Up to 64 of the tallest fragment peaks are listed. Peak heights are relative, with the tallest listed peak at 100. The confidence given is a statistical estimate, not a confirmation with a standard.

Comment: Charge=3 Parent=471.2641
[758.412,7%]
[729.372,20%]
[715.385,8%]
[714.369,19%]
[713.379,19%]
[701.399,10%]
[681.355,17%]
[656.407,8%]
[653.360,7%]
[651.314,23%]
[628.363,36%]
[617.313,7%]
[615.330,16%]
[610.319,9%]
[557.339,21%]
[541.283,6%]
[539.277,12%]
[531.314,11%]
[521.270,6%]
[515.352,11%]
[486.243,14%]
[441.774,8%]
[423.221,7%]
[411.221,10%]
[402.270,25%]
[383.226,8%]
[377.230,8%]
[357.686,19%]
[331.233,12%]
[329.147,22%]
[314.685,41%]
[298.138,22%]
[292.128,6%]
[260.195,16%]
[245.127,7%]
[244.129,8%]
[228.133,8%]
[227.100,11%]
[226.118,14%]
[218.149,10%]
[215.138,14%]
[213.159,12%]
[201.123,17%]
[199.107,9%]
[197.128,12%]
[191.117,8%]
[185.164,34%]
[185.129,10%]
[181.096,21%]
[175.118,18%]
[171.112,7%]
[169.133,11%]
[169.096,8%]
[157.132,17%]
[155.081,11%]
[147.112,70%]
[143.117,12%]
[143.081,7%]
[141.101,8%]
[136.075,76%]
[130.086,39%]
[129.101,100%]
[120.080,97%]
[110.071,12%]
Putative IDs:
  KIDEIGGAPEAIAK (98%)
Monoisotopic mass: 1410.7718 Da | Error: -1.0 ppm | Bond coverage: 7 of 13 | Order taken from the database: K1-G7
Peak annotations:
[758.412,7%] [?]
[729.372,20%] [?]
[715.385,8%] [?]
[714.369,19%] [?]
[713.379,19%] [b_7]
[701.399,10%] [?]
[681.355,17%] [?]
[656.407,8%] [?]
[653.360,7%] [?]
[651.314,23%] [?]
[628.363,36%] [y_6]
[617.313,7%] [?]
[615.330,16%] [?]
[610.319,9%] [?]
[557.339,21%] [?]
[541.283,6%] [b_11^2]
[539.277,12%] [?]
[531.314,11%] [y_5]
[521.270,6%] [?]
[515.352,11%] [?]
[486.243,14%] [?]
[441.774,8%] [?]
[423.221,7%] [?]
[411.221,10%] [internal PEAI]
[402.270,25%] [y_4]
[383.226,8%] [?]
[377.230,8%] [?]
[357.686,19%] [?]
[331.233,12%] [y_3]
[329.147,22%] [?]
[314.685,41%] [y_6^2]
[298.138,22%] [internal APE]
[292.128,6%] [?]
[260.195,16%] [?]
[245.127,7%] [?]
[244.129,8%] [?]
[228.133,8%] [internal IGG]
[227.100,11%] [?]
[226.118,14%] [internal GAP]
[218.149,10%] [y_2]
[215.138,14%] [?]
[213.159,12%] [?]
[201.123,17%] [y_2-NH3]
[199.107,9%] [?]
[197.128,12%] [?]
[191.117,8%] [?]
[185.164,34%] [?]
[185.129,10%] [?]
[181.096,21%] [?]
[175.118,18%] [?]
[171.112,7%] [?]
[169.133,11%] [?]
[169.096,8%] [?]
[157.132,17%] [?]
[155.081,11%] [?]
[147.112,70%] [y_1]
[143.117,12%] [?]
[143.081,7%] [?]
[141.101,8%] [?]
[136.075,76%] [?]
[130.086,39%] [y_1-NH3]
[129.101,100%] [y_1-H2O]
[120.080,97%] [?]
[110.071,12%] [?]

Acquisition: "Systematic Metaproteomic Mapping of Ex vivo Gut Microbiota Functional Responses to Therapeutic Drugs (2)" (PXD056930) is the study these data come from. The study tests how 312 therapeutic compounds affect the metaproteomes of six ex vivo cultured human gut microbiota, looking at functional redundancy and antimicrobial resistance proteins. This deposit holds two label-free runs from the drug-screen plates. Experimental condition: organism: human gut metagenome; material: feces (ex vivo cultured gut microbiota). Digestion enzyme: trypsin. For these measurements the instrument was Orbitrap Exploris 480 and fragmentation was done by HCD.